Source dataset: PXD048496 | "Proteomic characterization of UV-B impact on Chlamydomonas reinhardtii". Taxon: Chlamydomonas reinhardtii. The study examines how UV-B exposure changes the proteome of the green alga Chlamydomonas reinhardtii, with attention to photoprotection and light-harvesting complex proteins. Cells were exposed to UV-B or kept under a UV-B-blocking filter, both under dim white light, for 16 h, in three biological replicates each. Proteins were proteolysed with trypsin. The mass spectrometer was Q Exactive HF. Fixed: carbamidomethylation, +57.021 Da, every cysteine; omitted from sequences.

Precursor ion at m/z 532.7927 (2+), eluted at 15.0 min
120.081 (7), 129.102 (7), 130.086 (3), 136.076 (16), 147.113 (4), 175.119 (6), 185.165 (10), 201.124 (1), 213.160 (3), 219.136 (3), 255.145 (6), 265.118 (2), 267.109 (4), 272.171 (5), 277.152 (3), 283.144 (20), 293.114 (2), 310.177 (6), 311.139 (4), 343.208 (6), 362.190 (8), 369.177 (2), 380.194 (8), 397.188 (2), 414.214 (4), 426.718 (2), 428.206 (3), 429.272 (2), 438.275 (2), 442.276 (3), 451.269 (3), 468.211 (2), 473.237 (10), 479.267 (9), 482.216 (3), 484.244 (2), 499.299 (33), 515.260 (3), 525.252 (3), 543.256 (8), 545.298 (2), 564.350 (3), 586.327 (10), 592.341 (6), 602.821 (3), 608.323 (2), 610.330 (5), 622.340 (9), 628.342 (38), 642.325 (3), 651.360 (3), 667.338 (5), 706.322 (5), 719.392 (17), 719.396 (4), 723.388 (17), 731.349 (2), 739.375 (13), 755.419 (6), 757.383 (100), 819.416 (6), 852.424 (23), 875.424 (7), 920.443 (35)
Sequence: LVEHLYYK
Probability correct: 0.99
Not ruled out: none in contention
PTMs: none
Elemental formula: C52H77N11O13
Precursor mass error: +0.6 ppm
Explained intensity: 30%
Bond coverage: 6 of 7
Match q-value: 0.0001
Precursor neutral mass: 1063.571 Da
Fragment matches:
  852.424 y6
  723.388 y5
  136.076 Imm-Y
  586.327 y4
  185.165 a2
  473.237 y3
  479.267 b4
  380.194 EHL internal
  543.256 EHLY internal
  362.190 y5 2+
  129.102 y1-H2O
  755.419 b6
  310.177 y2
  592.341 b5
  147.113 y1
  414.214 HLY internal
  451.269 a4
  213.160 b2
  564.350 a5
  130.086 y1-NH3
  426.718 y6 2+